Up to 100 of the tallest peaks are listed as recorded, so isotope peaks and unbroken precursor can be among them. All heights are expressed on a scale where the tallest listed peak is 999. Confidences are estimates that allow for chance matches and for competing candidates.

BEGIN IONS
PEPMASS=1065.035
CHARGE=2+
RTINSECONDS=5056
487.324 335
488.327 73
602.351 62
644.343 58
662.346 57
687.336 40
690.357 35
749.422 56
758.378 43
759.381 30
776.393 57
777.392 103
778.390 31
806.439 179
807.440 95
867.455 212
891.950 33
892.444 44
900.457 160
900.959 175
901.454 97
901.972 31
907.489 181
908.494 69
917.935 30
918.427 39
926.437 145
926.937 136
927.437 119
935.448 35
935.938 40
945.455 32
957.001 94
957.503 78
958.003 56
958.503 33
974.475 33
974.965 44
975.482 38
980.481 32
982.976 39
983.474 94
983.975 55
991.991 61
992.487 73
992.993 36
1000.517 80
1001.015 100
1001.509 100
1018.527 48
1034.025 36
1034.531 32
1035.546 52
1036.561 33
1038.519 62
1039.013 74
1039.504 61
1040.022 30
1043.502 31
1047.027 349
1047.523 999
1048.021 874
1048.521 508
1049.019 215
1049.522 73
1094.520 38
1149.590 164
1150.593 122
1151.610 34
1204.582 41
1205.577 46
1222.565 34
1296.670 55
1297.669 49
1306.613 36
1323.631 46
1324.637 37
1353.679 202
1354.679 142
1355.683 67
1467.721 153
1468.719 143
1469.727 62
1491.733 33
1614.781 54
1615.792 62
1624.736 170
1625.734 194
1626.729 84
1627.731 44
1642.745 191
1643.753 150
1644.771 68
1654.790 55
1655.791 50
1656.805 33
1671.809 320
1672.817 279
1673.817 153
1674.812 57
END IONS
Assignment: ESLKGFNGFNQTGFDNLLK
Estimated probability: 0.99
Elemental formula: C96H145N25O30
Monoisotopic mass: 2128.0589 Da
Intensity explained: 61%
Neutral mass: 2128.055 Da
Annotated peaks:
- y4, 487.324
- y5, 602.351
- y6, 749.422
- y7, 806.439
- y8, 907.489
- y9, 1035.546
- y10, 1149.590
- y11, 1296.670
- y12, 1353.679
- y13, 1467.721
- y14, 1614.781
- y15, 1671.809
- y16^2, 900.457
- y17^2, 957.001
- y18^2, 1000.517
- b6, 662.346
- b7, 776.393
- b9, 980.481
- b10, 1094.520
- b12, 1323.631
- b15, 1642.745
- b17^2, 935.448
- b18^2, 991.991
- y9-NH3, 1018.527
- y15-NH3, 1654.790
- y16-NH3^2, 891.950
- b6-H2O, 644.343
- b7-H2O, 758.378
- b11-H2O, 1204.582
- b12-NH3, 1306.613
- b15-H2O, 1624.736
- b15-NH3, 1625.734
- b17-H2O^2, 926.437
- b18-H2O^2, 982.976
- b18-NH3^2, 983.474
- y4+i, 488.327
- b7-H2O+i, 759.381
- y7+i, 807.440
- y16-NH3^2+i, 892.444
- y16^2+i, 900.959
- y16^2+2i, 901.454
- y8+i, 908.494
- b17-H2O^2+i, 926.937
- b17-H2O^2+2i, 927.437
- y17^2+i, 957.503
- y17^2+2i, 958.003
- y17^2+3i, 958.503
- b18-NH3^2+i, 983.975
- b18^2+i, 992.487
- b18^2+2i, 992.993
- y18^2+i, 1001.015
- y18^2+2i, 1001.509
- y10+i, 1150.593
- b11-H2O+i, 1205.577
- y11+i, 1297.669
- b12+i, 1324.637
- y12+i, 1354.679
- y12+2i, 1355.683
- y13+i, 1468.719
- y13+2i, 1469.727
- y14+i, 1615.792
- b15-NH3+i, 1626.729
- b15-NH3+2i, 1627.731
- b15+i, 1643.753
- b15+2i, 1644.771
- y15-NH3+i, 1655.791
- y15-NH3+2i, 1656.805
- y15+i, 1672.817
- y15+2i, 1673.817
- y15+3i, 1674.812

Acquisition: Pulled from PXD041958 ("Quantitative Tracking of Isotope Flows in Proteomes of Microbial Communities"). For digestion, trypsin was used. Instrument: LTQ Orbitrap Velos, CID.